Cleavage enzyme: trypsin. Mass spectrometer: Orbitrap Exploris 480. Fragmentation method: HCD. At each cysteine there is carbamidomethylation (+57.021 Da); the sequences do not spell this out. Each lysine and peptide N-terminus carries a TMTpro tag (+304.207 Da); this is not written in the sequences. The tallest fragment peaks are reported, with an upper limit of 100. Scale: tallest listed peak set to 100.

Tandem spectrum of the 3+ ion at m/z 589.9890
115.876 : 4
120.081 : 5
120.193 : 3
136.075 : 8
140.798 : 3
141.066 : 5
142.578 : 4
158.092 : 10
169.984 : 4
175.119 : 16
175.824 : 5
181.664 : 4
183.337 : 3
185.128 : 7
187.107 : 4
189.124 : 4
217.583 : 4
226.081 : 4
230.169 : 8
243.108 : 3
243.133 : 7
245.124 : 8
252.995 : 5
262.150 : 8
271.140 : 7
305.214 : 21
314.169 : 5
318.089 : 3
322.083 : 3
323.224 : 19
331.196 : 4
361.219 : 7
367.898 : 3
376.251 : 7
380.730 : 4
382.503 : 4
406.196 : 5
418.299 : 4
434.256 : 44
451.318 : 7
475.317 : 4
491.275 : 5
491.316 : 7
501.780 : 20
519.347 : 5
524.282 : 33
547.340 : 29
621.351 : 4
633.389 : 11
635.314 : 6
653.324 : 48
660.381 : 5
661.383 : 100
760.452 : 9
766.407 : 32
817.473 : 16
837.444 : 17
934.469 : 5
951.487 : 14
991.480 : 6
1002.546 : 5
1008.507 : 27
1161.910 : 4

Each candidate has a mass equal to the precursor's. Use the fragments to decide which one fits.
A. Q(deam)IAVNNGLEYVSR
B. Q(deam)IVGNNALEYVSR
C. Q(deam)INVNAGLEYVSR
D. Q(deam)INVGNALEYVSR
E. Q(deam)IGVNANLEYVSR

Answer: D
Compare the matched b and y ions: 9 for A, 12 for B, 12 for C, 15 for D and 11 for E.

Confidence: very strong, 99%
Fragment assignments: y1 (175.119); y2 (262.150); y3 (361.219); y4 (524.282); y5 (653.324); y6 (766.407); y7 (837.444); y8 (951.487); y9 (1008.507); b1 (434.256); b2 (547.340); b3 (661.383); b4 (760.452); b5 (817.473); b7 (1002.546); y1-NH3 (158.092); y2-NH3 (245.124); y5-H2O (635.314); y8-NH3 (934.469); y9-NH3 (991.480); a2 (519.347); a3 (633.389); internal AL (185.128); internal VS (187.107); internal GNA (243.108); internal LE (243.133); internal NVG (271.140); internal ALE (314.169); internal LEY (406.196); immonium Y (136.075); cleaved tag (305.214)